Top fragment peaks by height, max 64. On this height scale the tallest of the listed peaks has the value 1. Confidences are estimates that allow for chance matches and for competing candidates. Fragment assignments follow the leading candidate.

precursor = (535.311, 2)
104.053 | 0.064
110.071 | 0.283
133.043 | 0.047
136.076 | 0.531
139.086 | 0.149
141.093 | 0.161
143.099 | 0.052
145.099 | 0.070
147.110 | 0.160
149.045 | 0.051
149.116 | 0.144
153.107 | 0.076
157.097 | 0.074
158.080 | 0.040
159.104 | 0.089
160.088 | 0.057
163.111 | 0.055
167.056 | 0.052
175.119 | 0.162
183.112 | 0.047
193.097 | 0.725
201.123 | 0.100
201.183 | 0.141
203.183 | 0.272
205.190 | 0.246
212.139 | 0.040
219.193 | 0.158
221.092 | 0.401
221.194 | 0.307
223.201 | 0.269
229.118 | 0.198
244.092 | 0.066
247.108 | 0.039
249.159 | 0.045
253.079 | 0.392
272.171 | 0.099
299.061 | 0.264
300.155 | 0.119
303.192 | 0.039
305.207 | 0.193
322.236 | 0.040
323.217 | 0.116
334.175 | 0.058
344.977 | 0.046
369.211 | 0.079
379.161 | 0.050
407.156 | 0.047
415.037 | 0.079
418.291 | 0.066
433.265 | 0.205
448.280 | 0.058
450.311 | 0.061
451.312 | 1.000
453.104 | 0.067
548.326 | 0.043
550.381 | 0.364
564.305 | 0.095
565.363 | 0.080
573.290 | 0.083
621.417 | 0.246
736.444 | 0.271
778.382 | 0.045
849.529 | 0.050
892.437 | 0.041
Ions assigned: 451.312 = y1 +K[iTRAQ8plex] | 550.381 = y2 +V | 621.417 = y3 +A | 736.444 = y4 +D | 849.529 = y5 +L | 221.092 = b2 +GY | 334.175 = b3 +L | 193.097 = a2 | 300.155 = internal LDA | 136.076 = imm(Y)
Peptide: GYLDAVK[iTRAQ8plex] - 98%
Monoisotopic mass: 1068.6122 Da
Protein's organism: Penaeus vannamei
Precursor neutral mass: 1068.607 Da
Stretches of unproven order: G1-Y2

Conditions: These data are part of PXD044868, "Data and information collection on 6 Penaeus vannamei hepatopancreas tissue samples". Sample organism: Penaeus vannamei. The sample: material: hepatopancreas; treatment: white spot syndrome virus infection; time: 12 h post infection. The proteins had been digested by trypsin. Data acquired on Q Exactive HF.